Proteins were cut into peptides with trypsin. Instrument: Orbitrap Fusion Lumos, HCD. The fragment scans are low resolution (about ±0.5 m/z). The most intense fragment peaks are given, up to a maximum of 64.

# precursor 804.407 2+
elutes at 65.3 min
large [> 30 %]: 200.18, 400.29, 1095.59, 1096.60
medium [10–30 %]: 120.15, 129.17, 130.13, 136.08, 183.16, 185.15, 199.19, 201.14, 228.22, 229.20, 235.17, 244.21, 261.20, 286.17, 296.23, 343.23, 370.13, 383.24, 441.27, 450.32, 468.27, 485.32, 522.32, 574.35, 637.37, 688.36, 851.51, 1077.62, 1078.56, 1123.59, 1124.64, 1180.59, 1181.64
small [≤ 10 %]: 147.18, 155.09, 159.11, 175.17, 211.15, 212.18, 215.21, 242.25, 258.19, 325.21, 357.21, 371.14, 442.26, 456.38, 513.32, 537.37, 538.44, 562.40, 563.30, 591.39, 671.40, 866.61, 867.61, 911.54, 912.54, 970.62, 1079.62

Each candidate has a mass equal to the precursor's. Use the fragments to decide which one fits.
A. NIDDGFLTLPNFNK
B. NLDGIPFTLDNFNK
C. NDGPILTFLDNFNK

Answer: B (NLDGIPFTLDNFNK). Ion matches (b and y): 5 for A, 10 for B and 4 for C.

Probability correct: 99%
Fragment assignments:
- imm F, 120.15
- y1-H2O, 129.17
- y1, 147.18
- a2, 200.18
- b2-NH3, 211.15
- b2, 228.22
- y2-NH3, 244.21
- y2, 261.20
- b3-H2O, 325.21
- b3, 343.23
- b4-NH3, 383.24
- b4, 400.29
- a5, 485.32
- b5, 513.32
- y4, 522.32
- y5, 637.37
- y7, 851.51
- y9-H2O, 1077.62
- y9-NH3, 1078.56
- y9-NH3 13C, 1079.62
- y9, 1095.59
- y9 13C, 1096.60